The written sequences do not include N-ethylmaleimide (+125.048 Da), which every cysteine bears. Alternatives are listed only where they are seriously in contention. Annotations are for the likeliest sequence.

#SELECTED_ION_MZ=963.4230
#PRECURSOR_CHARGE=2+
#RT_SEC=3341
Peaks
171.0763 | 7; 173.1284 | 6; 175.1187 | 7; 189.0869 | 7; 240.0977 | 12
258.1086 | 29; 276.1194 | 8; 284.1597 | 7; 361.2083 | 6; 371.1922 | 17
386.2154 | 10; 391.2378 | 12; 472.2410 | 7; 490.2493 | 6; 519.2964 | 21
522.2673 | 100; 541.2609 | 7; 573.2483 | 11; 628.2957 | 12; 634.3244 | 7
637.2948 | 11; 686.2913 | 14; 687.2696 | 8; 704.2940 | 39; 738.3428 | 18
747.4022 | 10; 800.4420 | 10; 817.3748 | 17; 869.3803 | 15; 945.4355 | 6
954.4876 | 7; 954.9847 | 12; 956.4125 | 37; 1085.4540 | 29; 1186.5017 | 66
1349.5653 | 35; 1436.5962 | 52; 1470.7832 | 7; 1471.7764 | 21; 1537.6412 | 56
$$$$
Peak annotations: b2-H2O at 171.0763 | y1 at 175.1187 | b2 at 189.0869 | b3-H2O at 258.1086 | b3 at 276.1194 | b4-H2O at 371.1922 | b5-H2O at 472.2410 | b5 at 490.2493 | y4 at 522.2673 | y5 at 637.2948 | y6 at 738.3428 | y7 at 869.3803 | y8 at 956.4125 | y9 at 1085.4540 | y10 at 1186.5017 | y11 at 1349.5653 | y12 at 1436.5962 | y13 at 1537.6412
Plausible peptides:
  STSITSYTESMTDPSYR, confident, 99%
Chemical formula: C80H124N20O33S | Monoisotopic mass: 1924.8360 Da | Error: -2.4 ppm | Bond coverage: 13 of 16 | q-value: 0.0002 | Order not shown by the fragments: S1-T2, P14-Y16

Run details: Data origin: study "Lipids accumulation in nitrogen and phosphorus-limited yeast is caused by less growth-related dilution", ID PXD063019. Species in the dataset: Yarrowia lipolytica and Rhodotorula toruloides. Proteolytic enzyme: trypsin. The fragmentation method was HCD.